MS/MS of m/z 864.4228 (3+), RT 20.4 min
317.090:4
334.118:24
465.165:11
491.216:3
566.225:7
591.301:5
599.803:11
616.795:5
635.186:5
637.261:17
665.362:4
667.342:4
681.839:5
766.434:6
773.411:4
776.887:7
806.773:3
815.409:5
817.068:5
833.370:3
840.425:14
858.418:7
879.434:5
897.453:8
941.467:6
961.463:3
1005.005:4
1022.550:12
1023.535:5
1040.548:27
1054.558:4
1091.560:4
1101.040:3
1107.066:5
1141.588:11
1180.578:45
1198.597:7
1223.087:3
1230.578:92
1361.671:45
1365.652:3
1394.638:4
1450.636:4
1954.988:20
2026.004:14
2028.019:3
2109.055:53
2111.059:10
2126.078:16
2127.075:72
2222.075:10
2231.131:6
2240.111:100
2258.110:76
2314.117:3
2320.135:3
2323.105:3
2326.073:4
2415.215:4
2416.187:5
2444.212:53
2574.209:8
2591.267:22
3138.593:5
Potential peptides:
  (ac)-TQVNQNITVTGYPGDKPVATMWE	moderate
Measured neutral mass: 2590.247 Da
Ion assignments: 566.225 (y4); 637.261 (y5 +A); 833.370 (y7 +PV); 961.463 (y8 +K); 1230.578 (y11 +PGD); 2320.135 (y21); 840.425 (b7); 941.467 (b8 +T); 1040.548 (b9 +V); 1141.588 (b10 +T); 1198.597 (b11 +G); 1361.671 (b12 +Y); 1954.988 (b18); 2026.004 (b19 +A); 2127.075 (b20 +T); 2258.110 (b21 +M); 2444.212 (b22 +W); 1180.578 (b11-18); 1005.005 (b19-17(2+)); 2109.055 (b20-18); 2240.111 (b21-18); 2416.187 (a22); 858.418 (prec-18(3+))

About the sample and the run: The sample under study is from Caenorhabditis elegans. The proteins were cleaved with Glu-C.